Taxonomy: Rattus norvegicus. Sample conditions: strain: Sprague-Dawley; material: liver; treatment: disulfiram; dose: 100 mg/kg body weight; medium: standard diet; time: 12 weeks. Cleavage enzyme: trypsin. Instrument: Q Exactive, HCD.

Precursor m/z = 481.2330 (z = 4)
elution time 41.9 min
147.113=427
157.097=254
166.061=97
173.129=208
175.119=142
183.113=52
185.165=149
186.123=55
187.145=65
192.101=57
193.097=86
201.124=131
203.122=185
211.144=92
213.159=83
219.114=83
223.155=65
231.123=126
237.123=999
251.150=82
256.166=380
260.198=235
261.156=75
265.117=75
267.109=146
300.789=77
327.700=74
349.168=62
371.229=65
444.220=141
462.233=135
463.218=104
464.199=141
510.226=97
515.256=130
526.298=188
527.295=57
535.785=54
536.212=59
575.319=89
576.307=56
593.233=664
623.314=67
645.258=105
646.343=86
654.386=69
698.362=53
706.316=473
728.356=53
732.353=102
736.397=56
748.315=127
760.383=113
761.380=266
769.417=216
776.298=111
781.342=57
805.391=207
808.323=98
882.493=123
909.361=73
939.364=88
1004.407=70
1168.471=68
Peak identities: 147.11: y1, 237.12: a2, 260.20: y2, 265.12: b2, 327.70: y5++, 371.23: y3-H2O, 510.23: int DKHE, 526.30: y4, 535.79: y9++, 654.39: y5, 769.42: y6, 882.49: y7, 909.36: b8
Candidates, best first: {"TYDRDNSGMIDKHELK": "99%"}
Elemental formula: C80H128N24O29S; Precursor error: +1.5 ppm; Intensity explained: 29%; Bond coverage: 9 of 15; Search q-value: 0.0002; Observed mass: 1920.903 Da
Probably co-isolated: GVVLGGC(cam)GDK (2+), giving 157.10: b2, 256.17: b3, 536.21: y5, 593.23: y6, 706.32: y7